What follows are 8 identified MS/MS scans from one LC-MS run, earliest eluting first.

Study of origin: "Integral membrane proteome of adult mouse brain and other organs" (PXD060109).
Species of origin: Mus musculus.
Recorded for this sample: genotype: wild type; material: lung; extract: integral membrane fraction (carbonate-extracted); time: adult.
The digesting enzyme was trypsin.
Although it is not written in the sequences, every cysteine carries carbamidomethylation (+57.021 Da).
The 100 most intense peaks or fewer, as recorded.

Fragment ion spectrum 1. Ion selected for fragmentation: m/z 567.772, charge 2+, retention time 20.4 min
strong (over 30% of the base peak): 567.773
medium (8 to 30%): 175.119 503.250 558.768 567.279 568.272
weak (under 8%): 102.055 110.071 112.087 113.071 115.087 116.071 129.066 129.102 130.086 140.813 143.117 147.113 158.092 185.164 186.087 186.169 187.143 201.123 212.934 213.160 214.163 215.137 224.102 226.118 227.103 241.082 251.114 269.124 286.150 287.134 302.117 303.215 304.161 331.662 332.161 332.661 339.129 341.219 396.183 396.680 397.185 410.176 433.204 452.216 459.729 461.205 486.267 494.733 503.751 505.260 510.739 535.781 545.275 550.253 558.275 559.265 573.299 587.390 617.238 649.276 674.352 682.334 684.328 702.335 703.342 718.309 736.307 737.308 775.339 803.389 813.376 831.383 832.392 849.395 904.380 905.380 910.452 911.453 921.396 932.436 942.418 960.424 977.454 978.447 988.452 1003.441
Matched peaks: y1 = 175.12, y2 = 304.16, y3 = 433.20, y5 = 649.28, y6 = 736.31, y7 = 849.40, y8(2+) = 503.25, b2 = 286.15, b4 = 486.27, b5 = 573.30, b6 = 702.34, b7 = 831.38, b8 = 960.42, y1-17 = 158.09, y2-17 = 287.13, y8-17(2+) = 494.73, b2-17 = 269.12, b6-18 = 684.33, b7-18 = 813.38, b8-18 = 942.42, a1 = 102.06, a7 = 803.39, a8 = 932.44, p-18(2+) = 558.77, p(2+) = 567.77, internal-IS = 201.12, imm R-17 = 112.09, y8(2+) isotope = 503.75, p-18(2+) isotope = 559.27, p(2+) isotope = 568.27, b6 isotope = 703.34, y6 isotope = 737.31, b7 isotope = 832.39
Putative IDs:
  ERISSEEER (firm)
Molecular formula: C44H75N15O20
Calculated mass: 1133.5313 Da
Cleavages seen: 8 of 8
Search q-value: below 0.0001

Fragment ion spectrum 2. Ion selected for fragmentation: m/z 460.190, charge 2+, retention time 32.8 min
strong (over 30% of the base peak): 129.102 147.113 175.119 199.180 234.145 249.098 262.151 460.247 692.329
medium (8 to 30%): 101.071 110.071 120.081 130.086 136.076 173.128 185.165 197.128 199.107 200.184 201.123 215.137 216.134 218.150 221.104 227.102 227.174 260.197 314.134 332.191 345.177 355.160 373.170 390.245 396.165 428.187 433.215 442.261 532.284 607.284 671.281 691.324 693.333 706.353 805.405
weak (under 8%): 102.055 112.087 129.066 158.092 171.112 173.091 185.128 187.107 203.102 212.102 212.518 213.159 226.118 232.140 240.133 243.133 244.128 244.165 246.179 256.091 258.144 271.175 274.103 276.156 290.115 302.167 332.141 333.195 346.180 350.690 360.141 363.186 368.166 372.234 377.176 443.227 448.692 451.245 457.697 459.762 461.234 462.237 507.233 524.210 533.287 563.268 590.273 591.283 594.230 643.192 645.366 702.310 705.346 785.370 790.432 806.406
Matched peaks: y1 = 175.12, y2 = 262.15, y3 = 377.18, y4 = 524.21, y5 = 671.28, b2 = 249.10, b3 = 396.17, y1-17 = 158.09, y5-64 = 607.28, b5-64 = 594.23, a2 = 221.10, a3 = 368.17, p-64(2+) = 428.19, imm Q = 101.07, imm H = 110.07, imm R-17 = 112.09, imm F = 120.08
Putative IDs:
  [-17.0265]-QHFM[+15.9949]DSR (firm)
Molecular formula: C38H54N12O13S
Calculated mass: 918.3654 Da
Cleavages seen: 5 of 6
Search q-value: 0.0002

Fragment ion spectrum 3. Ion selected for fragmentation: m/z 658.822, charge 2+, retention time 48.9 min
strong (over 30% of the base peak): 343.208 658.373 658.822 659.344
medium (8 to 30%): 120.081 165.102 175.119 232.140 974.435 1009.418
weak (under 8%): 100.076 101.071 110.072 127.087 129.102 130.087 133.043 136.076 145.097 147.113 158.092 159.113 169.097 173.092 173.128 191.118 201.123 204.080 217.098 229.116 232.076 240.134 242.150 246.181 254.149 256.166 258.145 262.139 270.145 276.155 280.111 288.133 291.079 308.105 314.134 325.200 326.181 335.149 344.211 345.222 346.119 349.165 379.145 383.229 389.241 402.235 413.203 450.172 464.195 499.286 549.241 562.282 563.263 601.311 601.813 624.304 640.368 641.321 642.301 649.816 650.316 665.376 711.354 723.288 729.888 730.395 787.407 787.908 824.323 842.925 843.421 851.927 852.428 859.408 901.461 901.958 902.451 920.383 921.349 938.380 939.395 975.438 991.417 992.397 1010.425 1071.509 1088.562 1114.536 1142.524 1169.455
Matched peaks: y1 = 175.12, y3 = 343.21, y10(2+) = 601.31, b2 = 229.12, b7 = 859.41, b8 = 974.44, b10 = 1142.52, y1-17 = 158.09, y3-18 = 325.20, y3-17 = 326.18, y6-17 = 711.35, a2 = 201.12, a10 = 1114.54, p-18(2+) = 649.82, p(2+) = 658.82, imm C(cam) = 133.04, y3 isotope = 344.21, y10(2+) isotope = 601.81, p-18(2+) isotope = 650.32, b8 isotope = 975.44
Putative IDs:
  DISCLNRDPAR (firm)
Molecular formula: C52H89N19O19S
Calculated mass: 1315.6303 Da
Cleavages seen: 5 of 10
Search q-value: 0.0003

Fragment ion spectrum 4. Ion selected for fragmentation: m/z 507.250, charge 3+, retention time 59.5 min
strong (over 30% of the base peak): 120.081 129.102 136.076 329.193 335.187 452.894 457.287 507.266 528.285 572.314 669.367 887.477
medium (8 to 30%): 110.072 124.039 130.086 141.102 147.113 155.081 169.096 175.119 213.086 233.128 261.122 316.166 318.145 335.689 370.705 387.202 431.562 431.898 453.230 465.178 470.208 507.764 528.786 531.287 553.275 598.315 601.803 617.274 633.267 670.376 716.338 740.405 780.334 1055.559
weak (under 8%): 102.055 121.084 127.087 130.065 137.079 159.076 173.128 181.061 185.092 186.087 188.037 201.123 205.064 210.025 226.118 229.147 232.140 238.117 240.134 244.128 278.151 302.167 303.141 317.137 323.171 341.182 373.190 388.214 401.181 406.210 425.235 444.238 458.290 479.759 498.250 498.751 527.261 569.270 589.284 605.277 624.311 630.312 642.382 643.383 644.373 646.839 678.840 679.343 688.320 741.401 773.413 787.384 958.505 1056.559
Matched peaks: y1 = 175.12, y2 = 232.14, y3 = 329.19, y4 = 457.29, y4(2+) = 229.15, y5 = 572.31, y6 = 669.37, y6(2+) = 335.19, y7 = 740.41, y7(2+) = 370.71, y8 = 887.48, y8(2+) = 444.24, y9 = 958.51, y9(2+) = 479.76, y10 = 1055.56, y10(2+) = 528.29, y11(2+) = 601.80, y12(2+) = 630.31, y13(2+) = 678.84, y13(3+) = 452.89, b2 = 261.12, b3 = 318.15, b4 = 465.18, b6 = 633.27, b7 = 780.33, y5-17(2+) = 278.15, y12-64(2+) = 598.32, y13-64(2+) = 646.84, b4-64 = 401.18, b6-64 = 569.27, b7-64 = 716.34, a2 = 233.13, a6 = 605.28, internal-PG-28 = 127.09, internal-PA-28 = 141.10, internal-PG = 155.08, internal-PA = 169.10, internal-PD-28 = 185.09, internal-GM[+15.9949] = 205.06, internal-PD = 213.09, internal-DK = 244.13, internal-PAF = 316.17, internal-PDK = 341.18, internal-PAFA = 387.20, internal-PGM[+15.9949]PA = 470.21, internal-PGM[+15.9949]PAF = 617.27, imm F = 120.08, imm Y = 136.08, imm F isotope = 121.08, imm Y isotope = 137.08, y6(2+) isotope = 335.69, y13(3+) isotope = 453.23, y4 isotope = 458.29, y10(2+) isotope = 528.79, y6 isotope = 670.38, y13(2+) isotope = 679.34, y10 isotope = 1056.56
Putative IDs:
  YPGM[+15.9949]PAFAPDKPGR (firm)
Molecular formula: C69H102N18O19S
Calculated mass: 1518.7289 Da
Cleavages seen: 13 of 13
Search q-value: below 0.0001

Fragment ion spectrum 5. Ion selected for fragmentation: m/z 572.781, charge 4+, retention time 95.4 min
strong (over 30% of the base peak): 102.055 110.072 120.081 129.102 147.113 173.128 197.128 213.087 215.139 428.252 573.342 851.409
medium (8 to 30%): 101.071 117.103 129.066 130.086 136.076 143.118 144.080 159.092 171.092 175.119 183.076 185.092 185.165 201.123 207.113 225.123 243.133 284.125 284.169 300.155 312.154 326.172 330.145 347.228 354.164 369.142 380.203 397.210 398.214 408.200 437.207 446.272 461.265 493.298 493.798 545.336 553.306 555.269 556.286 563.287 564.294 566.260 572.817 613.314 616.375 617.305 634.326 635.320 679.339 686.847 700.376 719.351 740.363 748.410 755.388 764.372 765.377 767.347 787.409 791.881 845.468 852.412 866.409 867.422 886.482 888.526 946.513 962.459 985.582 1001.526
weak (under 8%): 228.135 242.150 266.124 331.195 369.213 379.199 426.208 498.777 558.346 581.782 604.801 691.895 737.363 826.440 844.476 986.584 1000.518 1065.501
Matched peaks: y1 = 147.11, y2 = 284.17, y5 = 617.31, y6 = 764.37, y9 = 1065.50, y10(2+) = 581.78, y11(3+) = 437.21, b2 = 243.13, b8 = 851.41, b8(2+) = 426.21, b13(2+) = 719.35, y1-18 = 129.10, y1-17 = 130.09, y5-64 = 553.31, y5-18(2+) = 300.16, y6-64 = 700.38, y7-64 = 787.41, b2-18 = 225.12, b3-18 = 354.16, b9-17 = 962.46, b10-17(2+) = 555.27, a1 = 102.06, a2 = 215.14, internal-VAA = 242.15, internal-PDV = 312.15, internal-AAHQ = 408.20, imm Q = 101.07, imm H = 110.07, imm F = 120.08, y6 isotope = 765.38, b8 isotope = 852.41
Putative IDs:
  ELETVAAHQFPDVSFSM[+15.9949]VHK (firm)
Molecular formula: C102H154N26O32S
Calculated mass: 2287.0943 Da
Cleavages seen: 10 of 19
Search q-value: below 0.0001

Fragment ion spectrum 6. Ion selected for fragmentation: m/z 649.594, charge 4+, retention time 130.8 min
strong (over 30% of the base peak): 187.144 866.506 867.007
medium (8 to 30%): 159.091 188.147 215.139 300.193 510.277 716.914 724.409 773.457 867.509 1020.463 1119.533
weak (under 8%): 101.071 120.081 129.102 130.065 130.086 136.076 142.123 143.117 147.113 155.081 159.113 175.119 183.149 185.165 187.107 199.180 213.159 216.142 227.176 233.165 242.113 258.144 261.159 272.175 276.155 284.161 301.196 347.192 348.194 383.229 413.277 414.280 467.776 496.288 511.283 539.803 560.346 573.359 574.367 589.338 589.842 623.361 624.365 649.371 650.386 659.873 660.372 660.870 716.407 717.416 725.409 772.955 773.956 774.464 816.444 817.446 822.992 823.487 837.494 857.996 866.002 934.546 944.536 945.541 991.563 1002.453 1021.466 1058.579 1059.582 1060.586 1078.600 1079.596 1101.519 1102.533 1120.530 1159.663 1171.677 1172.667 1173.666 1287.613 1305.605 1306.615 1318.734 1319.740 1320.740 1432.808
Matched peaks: y1 = 175.12, y4 = 510.28, y5 = 623.36, y6 = 724.41, y7 = 837.49, y8 = 934.55, y8(2+) = 467.78, y9 = 991.56, y9(2+) = 496.29, y10 = 1078.60, y10(2+) = 539.80, y11(2+) = 589.34, b8 = 1020.46, b9 = 1119.53, b10 = 1305.61, y11-18 = 1159.66, b8-18 = 1002.45, b9-18 = 1101.52, a2 = 215.14, internal-SGP = 242.11, internal-IVS = 300.19, imm F = 120.08, imm W = 159.09, a2 isotope = 216.14, internal-IVS isotope = 301.20, y4 isotope = 511.28, y11(2+) isotope = 589.84, y5 isotope = 624.37, y6 isotope = 725.41, b8 isotope = 1021.47, y10 isotope = 1079.60, b9 isotope = 1120.53, b10 isotope = 1306.62
Putative IDs:
  ELTERFEDVWIVSGPLTLPHTR (firm)
Molecular formula: C118H183N31O35
Calculated mass: 2594.3493 Da
Cleavages seen: 12 of 21
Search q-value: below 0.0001

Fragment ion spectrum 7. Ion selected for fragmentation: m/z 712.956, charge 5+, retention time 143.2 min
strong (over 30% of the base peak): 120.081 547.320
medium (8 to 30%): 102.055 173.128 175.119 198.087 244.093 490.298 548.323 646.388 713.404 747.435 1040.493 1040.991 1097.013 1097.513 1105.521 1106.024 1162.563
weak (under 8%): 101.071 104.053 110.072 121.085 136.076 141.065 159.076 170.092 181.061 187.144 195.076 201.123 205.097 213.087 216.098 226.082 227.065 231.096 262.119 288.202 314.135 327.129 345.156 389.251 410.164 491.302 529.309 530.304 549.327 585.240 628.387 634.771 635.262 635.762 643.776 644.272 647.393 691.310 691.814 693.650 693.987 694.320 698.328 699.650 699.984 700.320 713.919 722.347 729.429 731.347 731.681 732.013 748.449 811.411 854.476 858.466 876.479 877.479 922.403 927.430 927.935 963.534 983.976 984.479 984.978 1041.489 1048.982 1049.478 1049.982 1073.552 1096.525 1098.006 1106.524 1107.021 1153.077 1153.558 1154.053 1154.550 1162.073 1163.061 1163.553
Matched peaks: y1 = 175.12, y2 = 288.20, y3 = 389.25, y4 = 490.30, y5 = 547.32, y6 = 646.39, y7 = 747.44, y8 = 876.48, b2 = 244.09, b11(2+) = 643.78, b12(2+) = 700.32, b18(2+) = 1048.98, b18(3+) = 699.65, b19(2+) = 1105.52, b20(2+) = 1162.07, y5-18 = 529.31, y7-18 = 729.43, y11-18 = 1073.55, b2-18 = 226.08, b2-17 = 227.07, b8-17 = 922.40, b11-18(2+) = 634.77, b11-17(2+) = 635.26, b12-18(2+) = 691.31, b19-18(2+) = 1096.53, b19-17(2+) = 1097.01, b20-17(2+) = 1153.56, a1 = 101.07, a2 = 216.10, internal-GT-18 = 141.07, internal-GT = 159.08, internal-LS-28 = 173.13, internal-LS = 201.12, internal-FG = 205.10, internal-DP = 213.09, internal-TE = 231.10, internal-FN = 262.12, imm E = 102.06, imm M = 104.05, imm H = 110.07, imm F = 120.08, imm F isotope = 121.09, y4 isotope = 491.30, y5 isotope = 548.32, y5 2nd isotope = 549.33, b11-17(2+) isotope = 635.76, b11(2+) isotope = 644.27, y6 isotope = 647.39, b12-18(2+) isotope = 691.81, b18(3+) isotope = 699.98, y8 isotope = 877.48, b18(2+) isotope = 1049.48, b18(2+) 2nd isotope = 1049.98, b19-17(2+) isotope = 1097.51, b19-17(2+) 2nd isotope = 1098.01, b19(2+) isotope = 1106.02, b19(2+) 2nd isotope = 1106.52, b19(2+) 3rd isotope = 1107.02, b20-17(2+) isotope = 1154.05, b20-17(2+) 2nd isotope = 1154.55
Putative IDs:
  QDPLSHFNMDTLLMTTHNLLFGGTETVGTTLR (firm)
Molecular formula: C155H246N42O50S2
Calculated mass: 3559.7439 Da
Cleavages seen: 14 of 31
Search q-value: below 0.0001

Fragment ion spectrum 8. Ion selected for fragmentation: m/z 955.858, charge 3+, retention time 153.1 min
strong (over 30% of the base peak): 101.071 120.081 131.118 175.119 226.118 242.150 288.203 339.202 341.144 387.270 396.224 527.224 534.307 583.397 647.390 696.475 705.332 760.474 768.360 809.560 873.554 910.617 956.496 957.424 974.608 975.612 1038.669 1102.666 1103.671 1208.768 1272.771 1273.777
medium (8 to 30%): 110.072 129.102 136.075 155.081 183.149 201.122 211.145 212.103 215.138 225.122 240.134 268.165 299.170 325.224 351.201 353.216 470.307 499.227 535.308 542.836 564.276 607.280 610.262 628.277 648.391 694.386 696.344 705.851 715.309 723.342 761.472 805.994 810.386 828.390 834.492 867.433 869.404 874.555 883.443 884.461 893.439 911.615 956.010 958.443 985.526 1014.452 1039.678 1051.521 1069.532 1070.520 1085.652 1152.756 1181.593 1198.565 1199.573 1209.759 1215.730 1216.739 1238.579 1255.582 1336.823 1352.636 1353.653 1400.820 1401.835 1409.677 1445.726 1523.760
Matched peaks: y1 = 175.12, y2 = 288.20, y3 = 387.27, y4 = 534.31, y5 = 647.39, y6 = 760.47, y7 = 873.55, y8 = 974.61, y9 = 1102.67, y10 = 1215.73, y11 = 1272.77, y12 = 1400.82, y14(2+) = 805.99, y15(2+) = 834.49, b2 = 242.15, b3 = 339.20, b6 = 768.36, b7 = 869.40, b9 = 1069.53, b10 = 1198.57, b11 = 1255.58, b12 = 1352.64, y4-64 = 470.31, y6-64 = 696.48, y7-64 = 809.56, y9-64 = 1038.67, y9-17 = 1085.65, y9-18(2+) = 542.84, y11-64 = 1208.77, y12-64 = 1336.82, b2-17 = 225.12, b5-18 = 564.28, b9-18 = 1051.52, b11-17 = 1238.58, internal-GP = 155.08, internal-PL-28 = 183.15, internal-SL = 201.12, internal-PL = 211.15, internal-TL = 215.14, internal-QP = 226.12, internal-GPL = 268.17, internal-LQG = 299.17, internal-PQD = 341.14, internal-GPLQ = 396.22, internal-PQDW = 527.22, imm Q = 101.07, y4 isotope = 535.31, y5 isotope = 648.39, y6 isotope = 761.47, y7 isotope = 874.56, y8 isotope = 975.61, y9-64 isotope = 1039.68, y9 isotope = 1103.67, b10 isotope = 1199.57, y10 isotope = 1216.74, y11 isotope = 1273.78, y12 isotope = 1401.84
Putative IDs:
  LQPQDWTSLEGPLQGLQTLLLM[+15.9949]VLR (firm)
Molecular formula: C129H213N33O38S
Calculated mass: 2864.5470 Da
Cleavages seen: 20 of 24
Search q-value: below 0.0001